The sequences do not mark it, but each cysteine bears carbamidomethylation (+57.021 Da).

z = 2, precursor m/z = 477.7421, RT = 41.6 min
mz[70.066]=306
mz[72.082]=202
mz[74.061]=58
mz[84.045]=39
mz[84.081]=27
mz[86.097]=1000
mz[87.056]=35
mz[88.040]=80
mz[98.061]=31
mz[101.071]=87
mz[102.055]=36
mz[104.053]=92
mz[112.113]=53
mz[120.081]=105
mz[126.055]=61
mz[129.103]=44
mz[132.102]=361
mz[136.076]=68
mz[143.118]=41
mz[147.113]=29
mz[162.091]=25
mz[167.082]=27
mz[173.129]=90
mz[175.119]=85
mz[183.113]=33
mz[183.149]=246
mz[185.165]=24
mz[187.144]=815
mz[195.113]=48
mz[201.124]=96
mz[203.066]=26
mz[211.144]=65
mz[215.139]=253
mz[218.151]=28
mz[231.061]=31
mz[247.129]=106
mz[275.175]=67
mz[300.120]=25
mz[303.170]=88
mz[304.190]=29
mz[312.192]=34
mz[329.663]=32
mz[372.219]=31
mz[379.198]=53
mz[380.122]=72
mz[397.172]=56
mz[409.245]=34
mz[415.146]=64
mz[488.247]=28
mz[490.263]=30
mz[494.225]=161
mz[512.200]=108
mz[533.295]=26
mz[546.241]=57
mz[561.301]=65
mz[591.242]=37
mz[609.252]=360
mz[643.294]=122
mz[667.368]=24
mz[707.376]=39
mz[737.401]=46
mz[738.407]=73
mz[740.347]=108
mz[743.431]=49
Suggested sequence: TLPPPSDDL 0.98
Mods: none; Formula: C42H67N9O16; Monoisotopic mass: 953.4706 Da; Mass error: -1.0 ppm; Bond coverage: 5 of 8; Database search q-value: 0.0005; Source protein: Sll0837 protein (sll0837, P73762); Measured neutral mass: 953.470 Da
Labelled peaks: 70.07 [P immonium], 74.06 [a(1)], 86.10 [L/I immonium], 88.04 [D immonium], 132.10 [y(1)], 183.15 [int LP-CO], 187.14 [a(2)], 195.11 [int PP], 203.07 [int SD], 211.14 [int LP], 215.14 [b(2)], 231.06 [int DD], 247.13 [y(2)], 300.12 [int PSD], 312.19 [b(3)], 379.20 [int PPPS], 397.17 [int PPSD], 409.25 [b(4)], 415.15 [int PSDD], 494.23 [int PPPSD], 512.20 [int PPSDD], 546.24 [y(5)], 609.25 [int PPPSDD], 643.29 [y(6)], 740.35 [y(7)]

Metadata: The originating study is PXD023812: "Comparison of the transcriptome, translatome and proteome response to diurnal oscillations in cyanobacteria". Organism of origin: Synechocystis sp. PCC 6803 substr. GT-I. Recorded for this sample: strain: PCC 6803 substrain GT-I; material: cells; medium: BG-11; setting: turbidostat photobioreactor, artificial day-night light regime, 7% CO2. Enzymatic digestion was performed using trypsin. The mass spectrometer used was Q Exactive HF, with HCD as the fragmentation method.